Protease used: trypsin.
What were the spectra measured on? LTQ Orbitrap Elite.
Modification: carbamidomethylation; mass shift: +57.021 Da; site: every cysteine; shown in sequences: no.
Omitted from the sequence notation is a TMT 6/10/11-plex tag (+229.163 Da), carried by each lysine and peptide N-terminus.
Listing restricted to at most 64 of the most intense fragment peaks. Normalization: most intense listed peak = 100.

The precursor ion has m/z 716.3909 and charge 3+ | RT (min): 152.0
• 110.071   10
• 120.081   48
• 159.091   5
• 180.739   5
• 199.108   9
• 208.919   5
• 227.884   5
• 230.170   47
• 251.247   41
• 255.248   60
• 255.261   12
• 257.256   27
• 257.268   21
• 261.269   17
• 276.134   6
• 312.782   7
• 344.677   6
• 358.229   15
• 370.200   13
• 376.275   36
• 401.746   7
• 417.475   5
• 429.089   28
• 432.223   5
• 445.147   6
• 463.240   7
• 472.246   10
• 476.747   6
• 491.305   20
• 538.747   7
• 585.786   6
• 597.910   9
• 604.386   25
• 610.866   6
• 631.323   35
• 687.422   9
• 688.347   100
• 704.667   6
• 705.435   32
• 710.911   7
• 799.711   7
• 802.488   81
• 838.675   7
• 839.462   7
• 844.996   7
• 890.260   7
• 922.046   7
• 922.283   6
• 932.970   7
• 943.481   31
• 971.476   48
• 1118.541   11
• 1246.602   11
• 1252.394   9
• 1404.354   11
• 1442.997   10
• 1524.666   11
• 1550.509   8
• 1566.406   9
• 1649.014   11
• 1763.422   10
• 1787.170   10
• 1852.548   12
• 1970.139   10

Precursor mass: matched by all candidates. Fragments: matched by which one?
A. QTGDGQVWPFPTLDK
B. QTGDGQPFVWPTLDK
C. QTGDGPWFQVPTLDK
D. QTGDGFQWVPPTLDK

Select C (QTGDGPWFQVPTLDK). Series b and y, matched ions: 9 for A, 9 for B, 12 for C and 9 for D.

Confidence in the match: 99%
Fragment matches:
| m/z | ion |
|---|---|
| 120.081 | immonium F |
| 159.091 | immonium W |
| 199.108 | internal PT |
| 230.170 | tag ion |
| 276.134 | internal FQ |
| 358.229 | b1 |
| 376.275 | y1 |
| 401.746 | y5++ |
| 491.305 | y2 |
| 604.386 | y3 |
| 631.323 | b4 |
| 687.422 | y4-H2O |
| 688.347 | b5 |
| 705.435 | y4 |
| 802.488 | y5 |
| 943.481 | a7 |
| 971.476 | b7 |
| 1118.541 | b8 |
| 1246.602 | b9 |